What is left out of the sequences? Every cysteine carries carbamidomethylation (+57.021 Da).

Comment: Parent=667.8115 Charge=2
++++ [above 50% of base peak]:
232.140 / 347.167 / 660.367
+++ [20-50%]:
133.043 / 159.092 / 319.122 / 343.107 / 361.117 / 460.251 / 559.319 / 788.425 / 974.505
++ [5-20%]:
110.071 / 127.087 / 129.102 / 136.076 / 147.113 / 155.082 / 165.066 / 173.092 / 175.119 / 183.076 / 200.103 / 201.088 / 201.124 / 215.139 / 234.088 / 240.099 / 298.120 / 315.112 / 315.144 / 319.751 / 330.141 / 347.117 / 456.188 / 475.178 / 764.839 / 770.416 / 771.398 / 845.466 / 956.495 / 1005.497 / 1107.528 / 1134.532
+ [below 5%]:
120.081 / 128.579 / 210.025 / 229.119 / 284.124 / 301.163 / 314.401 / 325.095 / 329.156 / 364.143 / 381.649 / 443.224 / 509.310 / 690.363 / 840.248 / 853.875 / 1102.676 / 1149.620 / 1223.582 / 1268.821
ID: [+42.0106]-GTCWQTVIDGR
Conf.: 99%
PTMs: acetylation on the N-terminus; Formula: C56H87N17O19S; Theoretical neutral mass: 1333.6085 Da; Mass error: -0.0 ppm; Intensity explained: 75%; Bonds covered: 9 of 10; Precursor neutral mass: 1333.608 Da; Order not fixed by the main ion series: G1-T2
Peak annotations:
y1 +R: 175.119
y2 +G: 232.140
y3 +D: 347.167
y4 +I: 460.251
y5 +V: 559.319
y6 +T: 660.367
y7 +Q: 788.425
y8 +W: 974.505
y9 +C: 1134.532
b2 +[+42.0106]-GT: 201.088
b3 +C: 361.117
y3-H2O: 329.156
y3-NH3: 330.141
y4-NH3: 443.224
y7-H2O: 770.416
y7-NH3: 771.398
y8-H2O: 956.495
b2-H2O: 183.076
b3-H2O: 343.107
a2: 173.092
internal TV: 201.124
internal ID: 229.119
internal WQ: 315.144
internal CW-CO: 319.122
internal CW: 347.117
internal CWQ: 475.178
imm C(cam): 133.043
imm W: 159.092

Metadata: The sample originates from Homo sapiens. Sample conditions: clinical group: histologically normal; time: adult; material: testis; extract: SDS-PAGE gel protein fractionation; method: gel fractionation, LTQ Orbitrap Elite; fraction: 01. The peptides come from proteins digested with trypsin. Fragmented by HCD.